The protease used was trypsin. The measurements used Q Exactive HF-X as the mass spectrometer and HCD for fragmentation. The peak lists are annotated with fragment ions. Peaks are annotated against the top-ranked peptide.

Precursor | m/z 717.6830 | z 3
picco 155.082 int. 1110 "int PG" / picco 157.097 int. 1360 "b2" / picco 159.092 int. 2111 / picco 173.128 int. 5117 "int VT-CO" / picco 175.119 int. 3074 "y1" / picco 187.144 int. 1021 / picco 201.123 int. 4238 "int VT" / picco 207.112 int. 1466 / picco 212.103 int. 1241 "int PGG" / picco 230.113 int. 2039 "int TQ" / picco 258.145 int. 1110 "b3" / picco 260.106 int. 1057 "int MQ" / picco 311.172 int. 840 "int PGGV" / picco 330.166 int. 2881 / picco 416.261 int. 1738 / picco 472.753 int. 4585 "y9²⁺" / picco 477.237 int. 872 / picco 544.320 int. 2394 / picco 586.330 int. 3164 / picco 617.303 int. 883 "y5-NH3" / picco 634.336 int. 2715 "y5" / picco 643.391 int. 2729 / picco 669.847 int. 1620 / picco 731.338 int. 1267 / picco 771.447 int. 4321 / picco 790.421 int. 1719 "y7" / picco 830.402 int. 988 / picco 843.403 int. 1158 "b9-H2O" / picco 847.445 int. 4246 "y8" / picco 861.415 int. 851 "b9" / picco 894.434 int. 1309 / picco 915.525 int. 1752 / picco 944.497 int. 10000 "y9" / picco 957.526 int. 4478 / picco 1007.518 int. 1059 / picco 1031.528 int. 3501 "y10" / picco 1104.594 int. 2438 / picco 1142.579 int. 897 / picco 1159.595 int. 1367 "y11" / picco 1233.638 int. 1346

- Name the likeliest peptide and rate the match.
    GVTQSLGSMMQSPGGVMQSLR: 99%

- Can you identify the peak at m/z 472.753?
  m/z 472.753: y9²⁺, the last 9 residues (PGGVMQSLR), charge 2+.

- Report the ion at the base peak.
  That's y9 at m/z 944.497, in other words the last 9 residues (PGGVMQSLR), charge 1+.